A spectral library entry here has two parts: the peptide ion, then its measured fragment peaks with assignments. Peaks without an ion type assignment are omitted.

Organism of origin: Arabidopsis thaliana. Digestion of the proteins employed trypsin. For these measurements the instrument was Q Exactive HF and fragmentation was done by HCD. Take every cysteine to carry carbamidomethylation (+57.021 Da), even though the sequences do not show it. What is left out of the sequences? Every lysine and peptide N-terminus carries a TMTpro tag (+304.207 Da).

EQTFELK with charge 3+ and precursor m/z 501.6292
101.0715;58 (Imm-Q)
102.0555;109 (Imm-E)
120.0812;999 (Imm-F)
221.1287;49 (int(TF-CO))
249.1237;53 (int(TF))
277.1185;45 (int(FE))
305.2143;188 (cleaved tag)
406.2622;44 (a(1))
434.2573;338 (b(1))
451.3196;671 (y(1))
534.3227;57 (a(2))
562.3156;299 (b(2))
564.4045;279 (y(2))
635.3688;72 (a(3))
645.3528;219 (b(3)-H2O)
663.3635;308 (b(3))
675.4371;56 (y(3)-H2O)
693.4473;106 (y(3))
782.4366;32 (a(4))
792.4188;20 (b(4)-H2O)
810.4315;57 (b(4))
939.4742;46 (b(5))
Chance of being right: 99%

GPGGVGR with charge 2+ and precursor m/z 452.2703
112.0874;413 (Imm-R-NH3)
158.0926;477 (y(1)-NH3)
175.1192;999 (y(1))
212.1029;375 (int(PGG))
215.1140;316 (y(2)-NH3)
232.1406;204 (y(2))
305.2143;80 (cleaved tag)
311.1716;269 (int(PGGV))
314.1821;66 (y(3)-NH3)
362.2363;319 (b(1))
368.1927;199 (int(PGGVG))
388.2310;112 (y(4))
445.2505;72 (y(5))
516.3098;152 (b(3))
525.2783;294 (y(6)-NH3)
542.3051;336 (y(6))
545.3358;81 (a(4))
573.3325;911 (b(4))
644.4054;252 (a(5))
672.4070;196 (b(5))
Chance of being right: 99%

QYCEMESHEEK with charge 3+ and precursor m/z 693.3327
102.0554;126 (Imm-E)
104.0535;131 (Imm-M)
110.0717;765 (Imm-H)
136.0760;76 (Imm-Y)
305.2142;713 (cleaved tag)
423.7358;140 (y(4)^2)
433.2728;367 (b(1))
451.3200;999 (y(1))
467.2537;103 (y(5)^2)
562.3500;73 (y(2)-H2O)
580.3631;719 (y(2))
596.3365;245 (b(2))
691.3965;128 (y(3)-H2O)
709.4053;624 (y(3))
756.3684;157 (b(3))
846.4639;137 (y(4))
885.4097;396 (b(4))
933.4900;272 (y(5))
1016.4506;173 (b(5))
1145.4894;227 (b(6))
1232.5208;134 (b(7))
Chance of being right: 99%